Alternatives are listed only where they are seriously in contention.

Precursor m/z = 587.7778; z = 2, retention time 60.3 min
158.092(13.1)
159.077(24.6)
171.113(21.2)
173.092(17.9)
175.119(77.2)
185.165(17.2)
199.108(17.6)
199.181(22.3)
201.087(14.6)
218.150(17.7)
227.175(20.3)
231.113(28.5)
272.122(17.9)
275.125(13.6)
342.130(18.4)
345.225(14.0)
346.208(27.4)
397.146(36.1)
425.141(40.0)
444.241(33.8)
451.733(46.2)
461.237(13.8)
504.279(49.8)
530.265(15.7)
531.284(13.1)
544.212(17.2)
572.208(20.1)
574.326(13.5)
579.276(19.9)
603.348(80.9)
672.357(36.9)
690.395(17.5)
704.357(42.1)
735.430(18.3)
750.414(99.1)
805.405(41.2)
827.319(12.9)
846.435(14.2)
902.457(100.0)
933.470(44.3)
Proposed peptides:
1. DGDHFVSLER (confidence 99%)
PTMs: none
Molecular formula: C50H75N15O18
Calculated mass: 1173.5415 Da
Bonds covered: 6 of 9
Organism: Ruegeria pomeroyi
Precursor neutral mass: 1173.541 Da
Fragment matches: 158.092 = y1-NH3, 175.119 = y1, 397.146 = a4, 425.141 = b4, 444.241 = y7(2+), 504.279 = y4, 530.265 = y9(2+), 544.212 = a5, 572.208 = b5, 603.348 = y5, 750.414 = y6
Another precursor seems to contribute: TGLPTTEEGLR (2+), giving 159.077 = b2, 345.225 = y3, 704.357 = y6, 805.405 = y7, 902.457 = y8

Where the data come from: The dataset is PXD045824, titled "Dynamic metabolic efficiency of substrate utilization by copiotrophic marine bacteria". The study's record names Alteromonas macleodii and Ruegeria pomeroyi DSS-3. Sample details: strain: DSS-3; material: cells; medium: glucose + acetate. Digestion enzyme: trypsin. Run on Orbitrap Fusion.